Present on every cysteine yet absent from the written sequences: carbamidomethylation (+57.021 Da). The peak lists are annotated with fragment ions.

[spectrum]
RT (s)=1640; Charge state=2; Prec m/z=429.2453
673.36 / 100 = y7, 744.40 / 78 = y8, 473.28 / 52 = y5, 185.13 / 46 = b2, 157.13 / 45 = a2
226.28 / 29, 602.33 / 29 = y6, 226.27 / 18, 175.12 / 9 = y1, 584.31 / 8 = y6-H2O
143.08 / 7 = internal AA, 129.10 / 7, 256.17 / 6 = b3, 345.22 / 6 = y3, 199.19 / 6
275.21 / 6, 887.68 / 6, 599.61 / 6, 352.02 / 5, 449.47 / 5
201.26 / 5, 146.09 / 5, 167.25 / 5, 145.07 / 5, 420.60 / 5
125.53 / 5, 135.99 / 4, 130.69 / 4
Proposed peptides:
1. IAAEGAVAR [0.99]
Chemical formula: C36H64N12O12
Precursor mass error: -0.7 ppm
Share of listed intensity explained: 76%
Cleavages seen: 6 of 8
Observed mass: 856.476 Da
Order not fixed by the main ion series: G5-A6, V7-A8

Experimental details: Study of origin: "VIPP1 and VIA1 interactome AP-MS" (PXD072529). The study covers Synechocystis sp. PCC 6803 and Chlamydomonas reinhardtii. Recorded for this sample: extract: co-immunoprecipitation eluate, in-gel trypsin digest. Proteins were proteolysed with trypsin. Which fragmentation method? HCD.